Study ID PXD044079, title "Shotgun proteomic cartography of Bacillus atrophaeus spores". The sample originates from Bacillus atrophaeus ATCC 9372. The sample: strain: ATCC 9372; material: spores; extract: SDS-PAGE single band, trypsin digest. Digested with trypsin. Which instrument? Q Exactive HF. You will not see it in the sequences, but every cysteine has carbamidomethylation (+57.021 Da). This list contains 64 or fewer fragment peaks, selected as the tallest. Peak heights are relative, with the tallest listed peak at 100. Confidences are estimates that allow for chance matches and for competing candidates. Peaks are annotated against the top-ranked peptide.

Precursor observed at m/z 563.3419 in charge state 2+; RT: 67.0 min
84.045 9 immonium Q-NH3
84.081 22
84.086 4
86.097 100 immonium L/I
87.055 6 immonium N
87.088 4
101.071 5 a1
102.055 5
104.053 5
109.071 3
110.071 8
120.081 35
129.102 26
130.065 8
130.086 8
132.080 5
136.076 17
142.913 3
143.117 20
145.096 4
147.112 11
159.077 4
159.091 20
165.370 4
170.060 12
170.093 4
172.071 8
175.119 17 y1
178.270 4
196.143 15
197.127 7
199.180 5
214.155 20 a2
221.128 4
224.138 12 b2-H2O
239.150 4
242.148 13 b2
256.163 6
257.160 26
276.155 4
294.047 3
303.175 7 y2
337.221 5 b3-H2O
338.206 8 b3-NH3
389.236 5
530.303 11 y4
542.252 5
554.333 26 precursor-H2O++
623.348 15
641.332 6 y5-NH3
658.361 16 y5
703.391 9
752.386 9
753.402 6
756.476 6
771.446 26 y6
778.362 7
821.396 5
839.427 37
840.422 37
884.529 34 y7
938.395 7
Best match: QIILQNIQR 0.99
Mods: none
Share of listed intensity explained: 41%
Bond coverage: 6 of 8
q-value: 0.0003
Protein's organism: Bacillus atrophaeus
Neutral mass: 1124.669 Da
Residues the ladder does not order: Q1-I2, N6-I7